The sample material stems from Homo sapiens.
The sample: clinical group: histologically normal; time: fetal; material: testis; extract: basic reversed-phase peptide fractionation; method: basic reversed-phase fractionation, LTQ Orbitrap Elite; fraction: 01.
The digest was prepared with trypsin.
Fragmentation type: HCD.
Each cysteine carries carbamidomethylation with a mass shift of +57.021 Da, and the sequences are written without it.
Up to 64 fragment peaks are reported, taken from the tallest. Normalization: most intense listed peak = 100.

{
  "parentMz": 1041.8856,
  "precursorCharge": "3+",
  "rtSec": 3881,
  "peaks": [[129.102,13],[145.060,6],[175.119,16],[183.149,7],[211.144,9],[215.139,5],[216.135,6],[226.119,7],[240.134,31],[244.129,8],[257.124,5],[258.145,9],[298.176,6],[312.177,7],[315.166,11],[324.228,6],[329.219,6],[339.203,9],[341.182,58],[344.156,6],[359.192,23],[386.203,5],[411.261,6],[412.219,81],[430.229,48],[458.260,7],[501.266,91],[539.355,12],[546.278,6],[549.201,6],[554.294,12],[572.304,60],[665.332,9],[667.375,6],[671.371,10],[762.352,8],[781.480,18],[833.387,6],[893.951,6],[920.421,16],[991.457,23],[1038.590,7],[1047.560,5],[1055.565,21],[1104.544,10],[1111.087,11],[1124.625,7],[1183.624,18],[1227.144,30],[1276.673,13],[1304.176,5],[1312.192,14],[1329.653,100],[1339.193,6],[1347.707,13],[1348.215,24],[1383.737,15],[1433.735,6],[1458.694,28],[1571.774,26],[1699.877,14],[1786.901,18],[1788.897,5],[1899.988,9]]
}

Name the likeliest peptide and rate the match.
(+43.01)-TLTAAAVSGAQPILSKLEPQIASASEYAHR (almost certain, 99%)

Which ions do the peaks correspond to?
145.060	b1
175.119	y1
183.149	int. PI-CO
211.144	int. PI
215.139	int. LT
216.135	int. SK
226.119	int. QP
240.134	b2-H2O
244.129	int. TAA
257.124	int. GAQ
258.145	b2
312.177	y2
315.166	int. TAAA
324.228	int. PIL
329.219	int. LSK
339.203	int. QPI
341.182	b3-H2O
344.156	int. SGAQ
359.192	b3
411.261	int. PILS
412.219	b4-H2O
430.229	b4
458.260	int. SKLE
501.266	b5
539.355	int. PILSK
546.278	y4
554.294	b6-H2O
572.304	b6
665.332	y12^2
671.371	b7
762.352	y6
833.387	y7
893.951	y16^2
920.421	y8
991.457	y9
1055.565	y19^2
1104.544	y10
1111.087	y20-NH3^2
1183.624	y22^2
1227.144	y23^2
1276.673	y24^2
1312.192	y25^2
1329.653	y12
1339.193	y26-NH3^2
1347.707	y26^2
1348.215	y26^2 M+1
1458.694	y13
1571.774	y14
1699.877	y15
1786.901	y16
1899.988	y17